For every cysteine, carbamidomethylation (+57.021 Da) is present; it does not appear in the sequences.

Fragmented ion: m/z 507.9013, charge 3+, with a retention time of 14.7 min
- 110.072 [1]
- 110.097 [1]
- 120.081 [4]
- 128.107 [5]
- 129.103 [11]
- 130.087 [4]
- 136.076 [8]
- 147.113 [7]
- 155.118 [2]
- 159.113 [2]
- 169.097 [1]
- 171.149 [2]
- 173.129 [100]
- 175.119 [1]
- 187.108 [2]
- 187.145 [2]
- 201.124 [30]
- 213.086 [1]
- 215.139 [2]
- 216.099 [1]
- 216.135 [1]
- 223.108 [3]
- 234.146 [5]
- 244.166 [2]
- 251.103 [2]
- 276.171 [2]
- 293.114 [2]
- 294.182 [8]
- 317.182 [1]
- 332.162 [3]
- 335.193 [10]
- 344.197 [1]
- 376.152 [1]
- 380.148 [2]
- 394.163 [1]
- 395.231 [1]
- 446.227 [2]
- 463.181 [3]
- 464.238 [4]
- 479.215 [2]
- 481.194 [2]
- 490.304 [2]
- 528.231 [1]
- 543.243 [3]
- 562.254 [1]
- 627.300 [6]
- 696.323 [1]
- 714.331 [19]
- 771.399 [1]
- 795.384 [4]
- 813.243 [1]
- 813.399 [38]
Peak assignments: {"175.119": "y1 +R", "543.243": "y4 +AHC", "110.072": "imm H"}
Candidate: PPNESPSNGVAHCR
Assignment confidence: 30%
Not ruled out: DHLAVYCQVECK, probability 5%
More than one sequence is compatible with the scan.
Precursor neutral mass: 1520.682 Da

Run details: The proteins had been digested by trypsin. Method used for fragmentation: HCD.